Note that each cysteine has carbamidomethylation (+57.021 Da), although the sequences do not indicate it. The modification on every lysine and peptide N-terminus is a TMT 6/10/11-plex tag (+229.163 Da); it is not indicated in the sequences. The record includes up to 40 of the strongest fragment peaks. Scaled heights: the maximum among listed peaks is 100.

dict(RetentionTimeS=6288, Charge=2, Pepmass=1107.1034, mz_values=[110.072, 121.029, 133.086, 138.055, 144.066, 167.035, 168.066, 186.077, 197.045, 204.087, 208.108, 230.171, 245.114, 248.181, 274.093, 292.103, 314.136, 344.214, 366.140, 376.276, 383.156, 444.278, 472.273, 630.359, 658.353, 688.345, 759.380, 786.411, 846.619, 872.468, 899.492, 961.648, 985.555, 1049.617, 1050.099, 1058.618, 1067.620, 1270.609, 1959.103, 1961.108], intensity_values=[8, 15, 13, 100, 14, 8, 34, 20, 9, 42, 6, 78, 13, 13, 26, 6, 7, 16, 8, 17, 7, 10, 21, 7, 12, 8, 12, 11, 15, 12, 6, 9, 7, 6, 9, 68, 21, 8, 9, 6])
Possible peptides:
1. NQWQLS(ph)ADDLKK (99%)
PTMs: phosphorylation on S6
Monoisotopic mass: 2212.1862 Da
Explained intensity: 28%
Bonds covered: 8 of 11
Protein: 2',3'-cyclic-nucleotide 3'-phosphodiesterase (Cnp, P16330)
Peak identities: 230.171 -> tag ion, 344.214 -> b1+, 376.276 -> y1+, 444.278 -> a2+, 472.273 -> b2+, 630.359 -> a3+, 658.353 -> b3+, 786.411 -> b4+, 846.619 -> y3+, 899.492 -> b5+, 961.648 -> y4+

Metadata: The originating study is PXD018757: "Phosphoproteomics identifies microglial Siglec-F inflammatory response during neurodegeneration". The specimen is from Mus musculus. Conditions of this sample: method: TMT labelled, phosphopeptide enrichment, LC-MS/MS. The proteins had been digested by trypsin. The spectra were recorded with HCD fragmentation.